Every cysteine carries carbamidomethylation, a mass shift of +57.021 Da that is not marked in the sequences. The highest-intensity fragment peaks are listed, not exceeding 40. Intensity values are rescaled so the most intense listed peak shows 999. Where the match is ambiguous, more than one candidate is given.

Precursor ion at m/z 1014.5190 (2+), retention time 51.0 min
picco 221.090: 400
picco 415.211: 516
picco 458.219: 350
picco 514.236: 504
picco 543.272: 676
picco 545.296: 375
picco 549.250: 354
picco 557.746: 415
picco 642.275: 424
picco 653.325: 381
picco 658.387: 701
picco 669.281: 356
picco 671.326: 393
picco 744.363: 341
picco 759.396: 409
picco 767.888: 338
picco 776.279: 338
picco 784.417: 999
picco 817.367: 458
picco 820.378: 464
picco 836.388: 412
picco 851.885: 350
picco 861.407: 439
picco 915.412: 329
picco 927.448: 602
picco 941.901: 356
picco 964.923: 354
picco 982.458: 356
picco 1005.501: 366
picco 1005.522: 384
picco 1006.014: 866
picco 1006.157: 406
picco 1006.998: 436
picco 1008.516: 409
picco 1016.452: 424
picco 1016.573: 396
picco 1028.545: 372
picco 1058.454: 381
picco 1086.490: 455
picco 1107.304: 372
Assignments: y_4 = 545.30, y_5 +L = 658.39, y_8 +QNQ = 1028.55, b_6 = 543.27, b_7 +Q = 671.33, b_8 +L = 784.42, b_7-H2O = 653.33, b_10-H2O = 982.46, prec-H2O++ = 1005.52, prec-NH3++ = 1006.01, internal SQLE = 458.22
Proposed peptide: PSASLSQLESQNQLLQER
Chance of being right: 55%
Observed mass: 2027.023 Da

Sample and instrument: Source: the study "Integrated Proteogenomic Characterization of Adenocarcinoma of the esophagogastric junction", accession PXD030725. Source organism: Homo sapiens. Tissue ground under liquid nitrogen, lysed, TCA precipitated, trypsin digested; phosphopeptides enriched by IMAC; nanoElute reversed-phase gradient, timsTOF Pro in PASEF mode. Sample conditions: material: esophagogastric junction tissue. The proteins had been digested by trypsin.